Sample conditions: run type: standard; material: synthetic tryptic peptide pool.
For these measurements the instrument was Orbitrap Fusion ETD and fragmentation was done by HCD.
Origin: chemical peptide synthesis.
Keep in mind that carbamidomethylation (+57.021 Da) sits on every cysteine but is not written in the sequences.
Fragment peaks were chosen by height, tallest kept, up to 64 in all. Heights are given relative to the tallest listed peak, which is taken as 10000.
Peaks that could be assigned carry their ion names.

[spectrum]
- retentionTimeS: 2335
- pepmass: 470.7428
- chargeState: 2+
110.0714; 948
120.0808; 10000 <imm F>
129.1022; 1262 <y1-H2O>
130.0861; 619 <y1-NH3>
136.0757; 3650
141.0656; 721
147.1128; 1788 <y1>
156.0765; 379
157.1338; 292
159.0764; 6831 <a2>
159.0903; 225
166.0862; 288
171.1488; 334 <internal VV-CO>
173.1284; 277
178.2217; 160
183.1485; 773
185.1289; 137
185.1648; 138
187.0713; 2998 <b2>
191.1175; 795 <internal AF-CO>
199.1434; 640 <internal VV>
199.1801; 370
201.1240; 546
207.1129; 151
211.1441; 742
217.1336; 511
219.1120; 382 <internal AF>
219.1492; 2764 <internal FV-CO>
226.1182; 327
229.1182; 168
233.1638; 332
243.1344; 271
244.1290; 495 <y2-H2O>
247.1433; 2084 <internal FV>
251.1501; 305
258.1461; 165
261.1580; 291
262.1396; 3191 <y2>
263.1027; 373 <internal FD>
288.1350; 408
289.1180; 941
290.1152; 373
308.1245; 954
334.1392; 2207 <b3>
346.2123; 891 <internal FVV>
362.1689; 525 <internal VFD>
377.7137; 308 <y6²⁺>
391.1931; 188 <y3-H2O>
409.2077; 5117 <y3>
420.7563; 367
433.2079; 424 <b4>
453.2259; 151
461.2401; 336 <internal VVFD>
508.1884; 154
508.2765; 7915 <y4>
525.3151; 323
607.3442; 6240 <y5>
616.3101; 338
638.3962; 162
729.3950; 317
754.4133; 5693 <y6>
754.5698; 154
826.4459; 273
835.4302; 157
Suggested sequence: DAFVVFDK (confidence 0.99)
Molecular formula: C45H65N9O13 | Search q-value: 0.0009 | Specificity: one end was not made by the enzyme | Residues whose order the peaks leave open: D1-A2